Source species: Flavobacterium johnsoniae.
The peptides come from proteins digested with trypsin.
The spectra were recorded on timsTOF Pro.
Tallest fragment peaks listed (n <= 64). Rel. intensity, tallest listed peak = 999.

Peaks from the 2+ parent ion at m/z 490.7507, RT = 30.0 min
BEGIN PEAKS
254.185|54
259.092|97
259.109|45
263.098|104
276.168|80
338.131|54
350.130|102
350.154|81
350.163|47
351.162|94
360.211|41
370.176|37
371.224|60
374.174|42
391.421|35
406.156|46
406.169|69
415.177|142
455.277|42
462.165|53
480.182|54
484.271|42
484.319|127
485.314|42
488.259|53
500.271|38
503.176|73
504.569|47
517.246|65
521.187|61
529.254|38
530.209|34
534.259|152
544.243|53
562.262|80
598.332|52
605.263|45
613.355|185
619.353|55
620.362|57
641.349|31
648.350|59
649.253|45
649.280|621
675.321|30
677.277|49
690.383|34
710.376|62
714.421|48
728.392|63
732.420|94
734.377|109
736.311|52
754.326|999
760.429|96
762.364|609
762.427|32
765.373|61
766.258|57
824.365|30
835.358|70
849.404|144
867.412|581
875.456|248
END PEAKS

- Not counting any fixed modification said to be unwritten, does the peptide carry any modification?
  No.

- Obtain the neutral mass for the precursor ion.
  Result 979.487 Da; calc: (m/z − 1.00728) × 2.

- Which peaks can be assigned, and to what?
  y3-H2O = 350.130, b4 = 484.319, int. LKEE = 500.271, int. EEFD = 521.187, int. KEEF = 534.259, b5 = 613.355, y6-H2O = 736.311, y6 = 754.326, b6 = 760.429, y7-H2O = 849.404, y7 = 867.412, b7 = 875.456

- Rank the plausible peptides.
  1) ILKEEFDS - 0.99

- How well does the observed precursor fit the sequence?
  By calculation the m/z is 490.7504, which means an error of +0.6 ppm.

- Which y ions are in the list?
  y6 and y7.

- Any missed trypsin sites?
  1, after K3.